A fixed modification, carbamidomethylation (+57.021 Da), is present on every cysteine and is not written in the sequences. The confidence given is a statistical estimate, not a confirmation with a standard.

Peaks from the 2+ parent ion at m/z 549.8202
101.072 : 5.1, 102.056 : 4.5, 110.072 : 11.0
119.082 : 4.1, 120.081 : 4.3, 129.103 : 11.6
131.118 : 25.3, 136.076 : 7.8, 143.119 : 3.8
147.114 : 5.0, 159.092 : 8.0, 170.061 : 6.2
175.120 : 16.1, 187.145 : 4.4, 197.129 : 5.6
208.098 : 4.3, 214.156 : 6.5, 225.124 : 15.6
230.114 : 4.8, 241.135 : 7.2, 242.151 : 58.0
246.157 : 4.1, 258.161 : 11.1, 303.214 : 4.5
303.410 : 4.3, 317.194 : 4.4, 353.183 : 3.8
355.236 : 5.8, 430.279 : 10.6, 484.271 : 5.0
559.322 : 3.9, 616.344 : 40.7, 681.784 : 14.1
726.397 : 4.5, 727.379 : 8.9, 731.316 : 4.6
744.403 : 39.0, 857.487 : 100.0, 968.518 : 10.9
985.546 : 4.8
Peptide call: IQLQGELAAR (prob. 0.99)
Explained intensity: 69% | Backbone bonds with an ion: 9 of 9 | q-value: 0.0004 | Order not fixed by the main ion series: none
Fragment annotation: 101.072 Imm-Q, 102.056 Imm-E, 175.120 y1, 214.156 a2, 225.124 b2-NH3, 242.151 b2, 246.157 y2, 317.194 y3, 355.236 b3, 430.279 y4, 484.271 y9-H2O++, 559.322 y5, 616.344 y6, 726.397 y7-H2O, 727.379 y7-NH3, 744.403 y7, 857.487 y8, 968.518 y9-NH3, 985.546 y9

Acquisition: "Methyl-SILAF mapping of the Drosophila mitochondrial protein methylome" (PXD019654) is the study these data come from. The sample originates from Drosophila melanogaster. Digestion enzyme: trypsin. Precursor fragmentation: HCD.